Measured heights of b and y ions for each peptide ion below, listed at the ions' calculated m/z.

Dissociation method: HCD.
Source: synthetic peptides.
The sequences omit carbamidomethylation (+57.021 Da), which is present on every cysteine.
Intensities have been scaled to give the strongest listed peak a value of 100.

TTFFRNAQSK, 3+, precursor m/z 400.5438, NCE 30
147.113	24% y1
203.103	16% b2
234.145	34% y2
327.174	6% b5^2
352.196	2% y6^2
362.203	2% y3
425.730	39% y7^2
433.241	5% y4
499.264	100% y8^2
547.283	5% y5
549.788	55% y9^2
653.341	6% b5
703.385	6% y6
850.453	10% y7

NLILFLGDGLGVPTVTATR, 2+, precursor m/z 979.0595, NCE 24
175.119	2% y1
228.134	15% b2
276.167	3% y2
341.218	40% b3
347.204	5% y3
448.251	16% y4
454.302	23% b4
547.320	3% y5
601.371	26% b5
648.367	1% y6
678.878	1% y14^2
714.455	16% b6
745.420	100% y7
752.412	2% y15^2
771.476	4% b7
808.954	3% y16^2
844.489	14% y8
865.496	1% y17^2
886.503	5% b8
901.510	58% y9
943.525	10% b9
1014.594	7% y10
1056.609	10% b10
1071.616	20% y11
1113.630	8% b11
1186.643	12% y12
1212.699	14% b12
1243.664	51% y13
1356.748	20% y14
1503.817	17% y15
1616.901	9% y16

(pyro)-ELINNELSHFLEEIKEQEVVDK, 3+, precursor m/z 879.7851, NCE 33
147.113	100% y1
262.140	92% y2
338.207	32% b3
361.208	48% y3
460.277	34% y4
487.761	12% y8^2
544.303	21% y9^2
566.293	19% b5
589.319	19% y5
695.336	43% b6
717.378	27% y6
729.888	14% y12^2
808.420	14% b7
846.420	62% y7
871.952	50% y14^2
915.468	32% y15^2
972.010	29% y16^2
974.515	52% y8
1150.574	21% y19^2
1179.579	19% b10
1216.642	24% y10

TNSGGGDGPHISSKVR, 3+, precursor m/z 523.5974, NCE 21
216.098	31% b2
303.130	7% b3
490.785	9% y9^2
548.299	1% y10^2
576.810	5% y11^2
589.221	1% b7
605.320	14% y12^2
633.831	29% y13^2
677.347	100% y14^2
734.369	4% y15^2

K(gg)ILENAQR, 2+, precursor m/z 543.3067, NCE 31
175.119	5% y1
303.178	3% y2
356.229	9% b2
374.215	4% y3
469.313	5% b3
488.258	14% y4
598.356	1% b4
617.300	28% y5
730.384	100% y6
843.468	20% y7

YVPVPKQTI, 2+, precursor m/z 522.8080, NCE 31
132.102	5% y1
233.150	2% y2
263.139	11% b2
293.682	3% y5^2
361.208	6% y3
391.742	15% y7^2
489.303	4% y4
586.356	100% y5
685.424	4% y6
782.477	24% y7

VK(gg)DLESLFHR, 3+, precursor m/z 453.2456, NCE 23
156.593	3% y2^2
175.119	8% y1
230.127	19% y3^2
286.669	15% y4^2
312.178	26% y2
330.185	34% y5^2
342.214	9% b2
350.187	8% b5^2
393.703	9% b6^2
394.706	3% y6^2
451.248	7% y7^2
457.241	6% b3
459.246	100% y3
508.762	28% y8^2
570.325	15% b4
572.330	24% y4
629.831	35% y9^2
659.362	35% y5
699.367	25% b5
786.399	42% b6
788.405	7% y6
899.483	13% b7
901.489	3% y7

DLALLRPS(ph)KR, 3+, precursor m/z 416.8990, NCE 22
175.119	2% y1
229.118	20% b2
300.155	8% b3
303.214	2% y2
362.187	2% y5^2
413.239	1% b4
418.729	15% y6^2
475.271	27% y7^2
510.789	100% y8^2

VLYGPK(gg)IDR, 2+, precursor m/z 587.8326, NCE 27
175.119	5% y1
213.160	36% b2
290.146	4% y2
371.714	19% y5^2
376.223	4% b3
400.225	21% y6^2
403.230	4% y3
433.245	4% b4
481.756	100% y7^2
530.297	2% b5
538.298	15% y8^2
645.368	2% y4
742.421	25% y5
799.442	67% y6
962.505	88% y7
1075.589	5% y8

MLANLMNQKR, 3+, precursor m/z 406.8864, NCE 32
175.119	100% y1
245.132	16% b2
273.161	3% y4^2
303.214	9% y2
338.682	14% y5^2
395.224	29% y6^2
430.212	3% b4
431.272	36% y3
452.245	18% y7^2
487.764	25% y8^2
543.296	3% b5
545.315	77% y4
676.356	100% y5
789.440	41% y6
903.483	24% y7
974.520	8% y8